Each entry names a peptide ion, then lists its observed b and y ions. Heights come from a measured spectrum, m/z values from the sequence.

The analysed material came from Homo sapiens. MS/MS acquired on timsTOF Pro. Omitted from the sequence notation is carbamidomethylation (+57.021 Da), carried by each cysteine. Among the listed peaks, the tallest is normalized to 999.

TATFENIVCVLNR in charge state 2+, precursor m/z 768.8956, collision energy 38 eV
274.140 (I=212) <b3>
289.162 (I=299) <y2>
402.246 (I=427) <y3>
421.208 (I=182) <b4>
501.314 (I=266) <y4>
550.251 (I=296) <b5>
661.345 (I=679) <y5>
664.294 (I=410) <b6>
760.413 (I=999) <y6>
777.378 (I=111) <b7>
873.497 (I=394) <y7>
876.446 (I=84) <b8>
987.540 (I=790) <y8>
1116.583 (I=471) <y9>
1135.545 (I=148) <b10>
1263.651 (I=209) <y10>
1364.699 (I=276) <y11>

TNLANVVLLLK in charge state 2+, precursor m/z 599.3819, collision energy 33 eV
373.281 (I=999) <y3>
486.365 (I=979) <y4>
585.433 (I=346) <y5>
798.545 (I=682) <y7>
869.582 (I=851) <y8>
982.666 (I=969) <y9>

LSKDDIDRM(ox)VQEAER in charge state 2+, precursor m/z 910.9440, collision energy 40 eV
444.245 (I=761) <b4>
632.300 (I=810) <y5>
731.368 (I=705) <y6>
1034.505 (I=496) <y8>
1090.520 (I=601) <b9>
1189.588 (I=356) <b10>
1262.616 (I=999) <y10>
1377.643 (I=349) <y11>

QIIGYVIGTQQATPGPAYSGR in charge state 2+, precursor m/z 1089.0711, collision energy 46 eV
232.140 (I=557) <y2>
242.150 (I=771) <b2>
412.255 (I=373) <b4>
674.387 (I=411) <b6>
707.347 (I=405) <y7>
787.471 (I=999) <b7>
804.400 (I=866) <y8>
844.493 (I=500) <b8>
905.448 (I=480) <y9>
945.540 (I=177) <b9>
976.485 (I=430) <y10>
1073.599 (I=196) <b10>
1104.543 (I=259) <y11>
1201.658 (I=228) <b11>
1232.602 (I=291) <y12>
1272.695 (I=392) <b12>
1333.650 (I=139) <y13>
1373.742 (I=398) <b13>
1390.671 (I=171) <y14>
1503.755 (I=329) <y15>

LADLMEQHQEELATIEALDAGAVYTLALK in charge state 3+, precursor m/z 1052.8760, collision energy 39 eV
708.429 (I=677) <y6>
719.338 (I=999) <b12++>
774.438 (I=968) <y15++>
807.497 (I=708) <y7>
935.556 (I=697) <y9>
1006.593 (I=520) <y10>
1018.504 (I=895) <b18++>
1076.017 (I=593) <b19++>
1121.620 (I=801) <y11>
1234.704 (I=250) <y12>
1305.741 (I=645) <y13>

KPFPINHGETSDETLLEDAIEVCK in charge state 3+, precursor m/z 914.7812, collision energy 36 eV
307.143 (I=910) <y2>
406.212 (I=760) <y3>
535.254 (I=619) <y4>
538.768 (I=716) <y9++>
648.339 (I=477) <y5>
662.320 (I=731) <b12++>
777.365 (I=999) <b14++>
833.907 (I=649) <b15++>
834.403 (I=567) <y7>
834.462 (I=731) <b7>
890.449 (I=641) <b16++>
954.971 (I=649) <b17++>
963.445 (I=693) <y8>
1012.484 (I=462) <b18++>
1023.470 (I=589) <y18++>
1076.529 (I=410) <y9>
1104.545 (I=604) <b20++>
1169.066 (I=410) <b21++>
1185.560 (I=559) <y21++>
1189.613 (I=432) <y10>

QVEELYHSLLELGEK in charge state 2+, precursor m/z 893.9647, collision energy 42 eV
333.177 (I=788) <y3>
357.177 (I=768) <b3>
446.261 (I=605) <y4>
486.219 (I=605) <b4>
575.304 (I=619) <y5>
599.304 (I=238) <b5>
688.388 (I=999) <y6>
762.367 (I=394) <b6>
801.472 (I=781) <y7>
888.504 (I=679) <y8>
899.426 (I=761) <b7>
986.458 (I=197) <b8>
1025.563 (I=741) <y9>
1099.542 (I=625) <b9>
1188.626 (I=693) <y10>
1301.710 (I=347) <y11>
1341.668 (I=367) <b11>
1430.753 (I=190) <y12>
1559.795 (I=802) <y13>
1640.817 (I=299) <b14>

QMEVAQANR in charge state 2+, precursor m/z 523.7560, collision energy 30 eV
289.162 (I=455) <y2>
360.199 (I=239) <y3>
389.149 (I=417) <b3>
488.258 (I=452) <y4>
559.295 (I=856) <y5>
658.363 (I=999) <y6>
787.406 (I=989) <y7>
918.446 (I=185) <y8>

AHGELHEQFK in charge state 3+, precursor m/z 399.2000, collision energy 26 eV
294.181 (I=663) <y2>
323.159 (I=999) <b6++>
344.674 (I=64) <y5++>
387.680 (I=820) <b7++>
508.251 (I=871) <b5>
551.282 (I=606) <y4>
688.341 (I=978) <y5>
774.353 (I=671) <b7>
801.425 (I=778) <y6>